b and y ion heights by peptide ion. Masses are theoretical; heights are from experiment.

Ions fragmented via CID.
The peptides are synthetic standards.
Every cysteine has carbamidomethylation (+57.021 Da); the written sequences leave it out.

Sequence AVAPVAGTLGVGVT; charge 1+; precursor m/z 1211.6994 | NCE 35
- m_z=545.3293 i=1 id=y6
- m_z=566.3297 i=3 id=b7
- m_z=646.3770 i=2 id=y7
- m_z=667.3774 i=5 id=b8
- m_z=703.3985 i=4 id=y8
- m_z=774.4356 i=6 id=y9
- m_z=780.4614 i=12 id=b9
- m_z=837.4828 i=11 id=b10
- m_z=873.5040 i=2 id=y10
- m_z=936.5513 i=44 id=b11
- m_z=970.5568 i=27 id=y11
- m_z=993.5728 i=18 id=b12
- m_z=1041.5939 i=13 id=y12
- m_z=1092.6411 i=100 id=b13

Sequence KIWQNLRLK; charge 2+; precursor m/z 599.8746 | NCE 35
- m_z=242.1863 i=7 id=b2
- m_z=260.1969 i=10 id=y2
- m_z=416.2980 i=7 id=y3
- m_z=428.2656 i=5 id=b3
- m_z=470.2798 i=14 id=b7²⁺
- m_z=479.2851 i=43 id=y7²⁺
- m_z=526.8218 i=31 id=b8²⁺
- m_z=529.3820 i=7 id=y4
- m_z=535.8271 i=100 id=y8²⁺
- m_z=556.3242 i=12 id=b4
- m_z=643.4250 i=17 id=y5
- m_z=771.4835 i=14 id=y6
- m_z=783.4512 i=2 id=b6
- m_z=939.5523 i=10 id=b7
- m_z=957.5629 i=43 id=y7
- m_z=1052.6364 i=5 id=b8
- m_z=1070.6470 i=10 id=y8

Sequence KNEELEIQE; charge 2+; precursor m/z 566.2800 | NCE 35
- m_z=243.1452 i=2 id=b2
- m_z=276.1190 i=6 id=y2
- m_z=372.1878 i=6 id=b3
- m_z=389.2031 i=4 id=y3
- m_z=428.7242 i=12 id=b7²⁺
- m_z=492.7535 i=61 id=b8²⁺
- m_z=501.2303 i=20 id=b4
- m_z=518.2457 i=55 id=y4
- m_z=614.3144 i=71 id=b5
- m_z=631.3297 i=4 id=y5
- m_z=743.3570 i=10 id=b6
- m_z=856.4411 i=92 id=b7
- m_z=889.4149 i=6 id=y7
- m_z=984.4996 i=100 id=b8
- m_z=1003.4578 i=6 id=y8

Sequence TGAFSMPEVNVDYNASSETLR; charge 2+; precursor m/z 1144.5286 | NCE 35
- m_z=389.2507 i=2 id=y3
- m_z=464.2140 i=1 id=b5
- m_z=518.2933 i=1 id=y4
- m_z=578.2675 i=3 id=y10²⁺
- m_z=595.2545 i=9 id=b6
- m_z=605.3253 i=6 id=y5
- m_z=692.3574 i=9 id=y6
- m_z=763.3945 i=11 id=y7
- m_z=821.3498 i=2 id=b8
- m_z=847.4050 i=19 id=y15²⁺
- m_z=877.4374 i=11 id=y8
- m_z=912.9253 i=11 id=y16²⁺
- m_z=920.4182 i=10 id=b9
- m_z=956.4413 i=6 id=y17²⁺
- m_z=1029.9755 i=3 id=y18²⁺
- m_z=1034.4612 i=3 id=b10
- m_z=1040.5007 i=16 id=y9
- m_z=1065.4940 i=1 id=y19²⁺
- m_z=1133.5295 i=6 id=b11
- m_z=1155.5277 i=24 id=y10
- m_z=1248.5565 i=5 id=b12
- m_z=1254.5961 i=11 id=y11
- m_z=1368.6390 i=31 id=y12
- m_z=1411.6199 i=3 id=b13
- m_z=1467.7074 i=8 id=y13
- m_z=1525.6627 i=2 id=b14
- m_z=1596.7500 i=6 id=y14
- m_z=1683.7319 i=1 id=b16
- m_z=1693.8027 i=100 id=y15
- m_z=1824.8433 i=6 id=y16
- m_z=1899.8065 i=2 id=b18
- m_z=1911.8752 i=2 id=y17

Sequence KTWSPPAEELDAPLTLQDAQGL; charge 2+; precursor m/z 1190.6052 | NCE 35
- m_z=388.2191 i=1 id=y4
- m_z=416.2292 i=1 id=b3
- m_z=503.2460 i=9 id=y5
- m_z=631.3046 i=9 id=y6
- m_z=697.3668 i=1 id=b6
- m_z=744.3887 i=7 id=y7
- m_z=768.4039 i=4 id=b7
- m_z=845.4363 i=10 id=y8
- m_z=875.4565 i=2 id=b16²⁺
- m_z=897.4465 i=10 id=b8
- m_z=939.4858 i=3 id=b17²⁺
- m_z=958.5204 i=2 id=y9
- m_z=996.9993 i=4 id=b18²⁺
- m_z=1026.4891 i=11 id=b9
- m_z=1032.5178 i=7 id=b19²⁺
- m_z=1055.5731 i=96 id=y10
- m_z=1096.5471 i=27 id=b20²⁺
- m_z=1125.0579 i=14 id=b21²⁺
- m_z=1126.6102 i=38 id=y11
- m_z=1139.5731 i=18 id=b10
- m_z=1241.6372 i=7 id=y12
- m_z=1254.6001 i=41 id=b11
- m_z=1325.6372 i=100 id=b12
- m_z=1354.7213 i=7 id=y13
- m_z=1422.6899 i=1 id=b13
- m_z=1483.7639 i=4 id=y14
- m_z=1535.7740 i=21 id=b14
- m_z=1612.8065 i=3 id=y15
- m_z=1636.8217 i=13 id=b15
- m_z=1749.9058 i=18 id=b16
- m_z=1780.8964 i=2 id=y17
- m_z=1877.9491 i=27 id=y18
- m_z=1964.9811 i=4 id=y19
- m_z=1992.9913 i=3 id=b18

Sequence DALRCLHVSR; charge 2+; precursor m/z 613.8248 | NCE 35
- m_z=175.1190 i=2 id=y1
- m_z=262.1510 i=2 id=y2
- m_z=361.2194 i=2 id=y3
- m_z=433.7187 i=6 id=b7²⁺
- m_z=456.2565 i=10 id=b4
- m_z=483.2529 i=3 id=b8²⁺
- m_z=498.2783 i=6 id=y4
- m_z=520.7927 i=3 id=y8²⁺
- m_z=526.7689 i=3 id=b9²⁺
- m_z=556.3113 i=100 id=y9²⁺
- m_z=729.3712 i=2 id=b6
- m_z=771.3930 i=6 id=y6
- m_z=866.4301 i=4 id=b7
- m_z=965.4985 i=2 id=b8
- m_z=1052.5305 i=3 id=b9